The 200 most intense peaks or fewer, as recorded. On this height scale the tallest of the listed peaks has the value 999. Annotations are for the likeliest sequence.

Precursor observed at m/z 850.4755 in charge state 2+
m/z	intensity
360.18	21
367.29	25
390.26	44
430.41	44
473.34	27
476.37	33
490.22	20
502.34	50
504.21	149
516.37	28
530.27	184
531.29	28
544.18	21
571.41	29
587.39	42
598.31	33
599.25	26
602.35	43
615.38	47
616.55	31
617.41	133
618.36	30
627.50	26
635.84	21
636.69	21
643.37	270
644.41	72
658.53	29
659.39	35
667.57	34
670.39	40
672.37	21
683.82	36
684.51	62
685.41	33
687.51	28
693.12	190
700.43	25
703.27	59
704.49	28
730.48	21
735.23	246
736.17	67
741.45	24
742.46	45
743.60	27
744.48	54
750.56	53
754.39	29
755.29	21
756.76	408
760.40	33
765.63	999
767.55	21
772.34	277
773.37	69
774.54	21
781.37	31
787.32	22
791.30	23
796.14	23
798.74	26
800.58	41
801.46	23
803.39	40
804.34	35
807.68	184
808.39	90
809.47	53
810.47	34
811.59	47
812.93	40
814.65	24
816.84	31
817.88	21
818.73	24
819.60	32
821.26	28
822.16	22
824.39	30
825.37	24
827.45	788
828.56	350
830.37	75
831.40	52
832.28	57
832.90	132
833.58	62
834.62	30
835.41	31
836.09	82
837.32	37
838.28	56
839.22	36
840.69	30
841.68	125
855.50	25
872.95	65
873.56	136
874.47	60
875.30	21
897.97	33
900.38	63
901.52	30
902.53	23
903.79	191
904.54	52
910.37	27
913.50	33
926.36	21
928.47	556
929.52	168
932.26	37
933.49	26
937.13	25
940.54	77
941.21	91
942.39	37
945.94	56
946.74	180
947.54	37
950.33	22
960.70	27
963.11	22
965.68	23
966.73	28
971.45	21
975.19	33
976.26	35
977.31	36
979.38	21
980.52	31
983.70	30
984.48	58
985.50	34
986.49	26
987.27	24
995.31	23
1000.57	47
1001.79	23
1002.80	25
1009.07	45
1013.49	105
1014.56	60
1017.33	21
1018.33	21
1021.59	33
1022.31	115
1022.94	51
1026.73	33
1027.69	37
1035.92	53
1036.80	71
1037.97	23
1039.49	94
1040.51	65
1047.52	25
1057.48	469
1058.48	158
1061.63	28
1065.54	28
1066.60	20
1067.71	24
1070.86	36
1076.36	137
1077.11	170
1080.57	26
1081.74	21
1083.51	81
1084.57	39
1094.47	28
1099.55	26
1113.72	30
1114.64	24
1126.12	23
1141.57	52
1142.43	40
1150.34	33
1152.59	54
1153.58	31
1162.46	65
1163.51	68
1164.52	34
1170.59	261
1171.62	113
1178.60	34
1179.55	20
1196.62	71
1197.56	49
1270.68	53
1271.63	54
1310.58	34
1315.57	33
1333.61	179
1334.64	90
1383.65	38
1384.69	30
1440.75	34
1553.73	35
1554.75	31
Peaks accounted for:
390.26 → y(3)
504.21 → y(4)
617.41 → y(5)
730.48 → y(6)
827.45 → y(7)
928.47 → y(8)
1057.48 → y(9)
1170.59 → y(10)
1333.61 → y(11)
765.63 → y(13)++
367.29 → b(4)
530.27 → b(5)
643.37 → b(6)
772.34 → b(7)
873.56 → b(8)
1083.51 → b(10)
1196.62 → b(11)
1039.49 → y(9)-H2O
1152.59 → y(10)-H2O
754.39 → b(7)-H2O
1065.54 → b(10)-H2O
1178.60 → b(11)-H2O
615.38 → a(6)
841.68 → prec-H2O++
531.29 → b(5) isotope
618.36 → y(5) isotope
644.41 → b(6) isotope
773.37 → b(7) isotope
828.56 → y(7) isotope
874.47 → b(8) isotope
929.52 → y(8) isotope
1058.48 → y(9) isotope
1066.60 → b(10)-H2O isotope
1084.57 → b(10) isotope
1171.62 → y(10) isotope
1179.55 → b(11)-H2O isotope
1197.56 → b(11) isotope
1334.64 → y(11) isotope
Proposed peptide: GLPVYIETPILNTNR
Posterior probability: 99%
Alternatives: none
Mods: none
Formula: C77H126N20O23
Monoisotopic mass: 1698.9305 Da
Explained intensity: 46%
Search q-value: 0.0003
Protein's organism: Pisum sativum

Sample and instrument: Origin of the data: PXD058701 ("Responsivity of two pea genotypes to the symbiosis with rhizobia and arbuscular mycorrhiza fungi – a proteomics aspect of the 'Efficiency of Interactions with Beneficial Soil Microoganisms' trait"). Source species: Lathyrus oleraceus. Sample conditions: strain: k-3358 (low responsive); material: root; treatment: non-inoculated control; time: 4 weeks growth; medium: non-sterile soil. Protease for the digest: trypsin. Recorded with CID fragmentation (instrument: LTQ Orbitrap). Fragment masses are of low resolution, good to about 0.5 m/z.